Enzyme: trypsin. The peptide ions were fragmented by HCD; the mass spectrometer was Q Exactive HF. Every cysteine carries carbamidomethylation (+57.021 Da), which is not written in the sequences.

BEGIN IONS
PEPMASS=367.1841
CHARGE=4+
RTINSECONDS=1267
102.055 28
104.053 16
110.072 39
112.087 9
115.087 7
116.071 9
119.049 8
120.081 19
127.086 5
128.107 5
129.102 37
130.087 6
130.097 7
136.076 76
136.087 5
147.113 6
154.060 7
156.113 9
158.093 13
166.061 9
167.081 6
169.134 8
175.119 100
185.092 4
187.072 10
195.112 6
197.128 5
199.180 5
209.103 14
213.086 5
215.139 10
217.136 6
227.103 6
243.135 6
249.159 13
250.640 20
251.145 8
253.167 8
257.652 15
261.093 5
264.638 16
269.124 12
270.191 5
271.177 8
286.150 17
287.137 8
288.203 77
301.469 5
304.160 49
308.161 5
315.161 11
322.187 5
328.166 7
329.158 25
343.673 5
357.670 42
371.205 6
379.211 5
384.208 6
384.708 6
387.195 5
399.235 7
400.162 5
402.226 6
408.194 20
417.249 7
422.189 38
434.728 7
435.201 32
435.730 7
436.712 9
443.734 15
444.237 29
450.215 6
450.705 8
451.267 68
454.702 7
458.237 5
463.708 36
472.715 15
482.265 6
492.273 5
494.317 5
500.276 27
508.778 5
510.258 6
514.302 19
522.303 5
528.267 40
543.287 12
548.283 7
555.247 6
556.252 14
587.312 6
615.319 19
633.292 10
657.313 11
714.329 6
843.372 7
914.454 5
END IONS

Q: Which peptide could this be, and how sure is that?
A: FRSHEGETAYIR, 99%

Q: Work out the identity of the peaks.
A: 102.055 is E immonium, 110.072 is H immonium, 112.087 is R-17 immonium, 120.081 is F immonium, 136.076 is Y immonium, 158.093 is y1-17, 175.119 is y1, 187.072 is int(EG), 264.638 is b4^2, 270.191 is y2-18, 271.177 is y2-17, 288.203 is y2, 329.158 is b5^2, 357.670 is b6^2, 422.189 is b7^2, 451.267 is y3, 463.708 is b8-18^2, 472.715 is b8^2, 500.276 is a4, 510.258 is b4-18, 522.303 is y4, 528.267 is b4, 657.313 is b5, 714.329 is b6, 843.372 is b7
Another precursor seems to contribute: IEREKEELMER, 4+, precursor 366.19. Ions: 243.135 is b2, 304.160 is y2, 399.235 is b3, 435.201 is y3, 548.283 is y4, 914.454 is b7